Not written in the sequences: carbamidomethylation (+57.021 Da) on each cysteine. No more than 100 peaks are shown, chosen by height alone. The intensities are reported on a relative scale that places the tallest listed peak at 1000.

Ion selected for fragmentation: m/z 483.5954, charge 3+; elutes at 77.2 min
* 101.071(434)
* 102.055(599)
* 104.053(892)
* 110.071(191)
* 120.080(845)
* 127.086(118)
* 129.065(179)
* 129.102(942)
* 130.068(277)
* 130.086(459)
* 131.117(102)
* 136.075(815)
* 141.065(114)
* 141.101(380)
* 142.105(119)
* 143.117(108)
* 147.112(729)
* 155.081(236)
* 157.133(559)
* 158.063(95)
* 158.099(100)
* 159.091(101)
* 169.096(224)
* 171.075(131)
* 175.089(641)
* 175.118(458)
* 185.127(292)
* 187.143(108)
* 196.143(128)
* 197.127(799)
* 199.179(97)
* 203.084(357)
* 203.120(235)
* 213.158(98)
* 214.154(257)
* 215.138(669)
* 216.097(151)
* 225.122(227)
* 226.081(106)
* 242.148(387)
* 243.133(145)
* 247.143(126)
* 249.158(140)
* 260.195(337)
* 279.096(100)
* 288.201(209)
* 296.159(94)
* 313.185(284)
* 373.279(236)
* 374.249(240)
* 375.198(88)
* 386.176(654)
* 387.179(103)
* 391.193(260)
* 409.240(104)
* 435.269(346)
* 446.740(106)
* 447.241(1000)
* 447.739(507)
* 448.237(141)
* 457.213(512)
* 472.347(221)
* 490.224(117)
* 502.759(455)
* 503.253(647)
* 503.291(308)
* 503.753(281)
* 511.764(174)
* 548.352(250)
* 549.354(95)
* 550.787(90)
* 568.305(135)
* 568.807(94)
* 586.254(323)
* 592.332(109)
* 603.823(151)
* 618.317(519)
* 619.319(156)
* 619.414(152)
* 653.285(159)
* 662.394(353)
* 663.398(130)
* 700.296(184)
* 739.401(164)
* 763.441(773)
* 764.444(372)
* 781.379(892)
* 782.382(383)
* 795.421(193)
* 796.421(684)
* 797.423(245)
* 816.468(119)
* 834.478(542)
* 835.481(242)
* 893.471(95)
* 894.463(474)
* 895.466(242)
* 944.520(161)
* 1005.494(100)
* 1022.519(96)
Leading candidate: ELALQIYDEARK, high, 99%
Modifications: none
Theoretical neutral mass: 1447.7671 Da
Explained intensity: 37%
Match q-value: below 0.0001
Order not fixed by the main ion series: E1-L2, A10-R11
Ion assignments: 101.071 imm Q, 102.055 a(1)+, 129.102 y(1)-H2O+, 130.086 y(1)-NH3+, 136.075 imm Y, 147.112 y(1)+, 215.138 a(2)+, 225.122 b(2)-H2O+, 243.133 b(2)+, 296.159 b(3)-H2O+, 313.185 internal ALQ, 374.249 y(3)+, 391.193 y(6)++, 409.240 b(4)-H2O+, 502.759 y(8)-H2O++, 503.253 y(8)-NH3++, 503.291 y(4)+, 503.753 y(8)-NH3++ M+1, 511.764 y(8)++, 568.305 y(9)++, 568.807 y(9)++ M+1, 603.823 y(10)++, 618.317 y(5)+, 619.319 y(5)+ M+1, 781.379 y(6)+, 782.382 y(6)+ M+1, 894.463 y(7)+, 895.466 y(7)+ M+1, 1005.494 y(8)-NH3+, 1022.519 y(8)+

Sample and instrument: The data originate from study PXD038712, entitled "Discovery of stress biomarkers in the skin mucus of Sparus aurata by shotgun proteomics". Species: Sparus aurata. Sample conditions: material: skin mucus; treatment: hypoxia. Peptides were produced with trypsin as the protease. The peptides were measured on Q Exactive.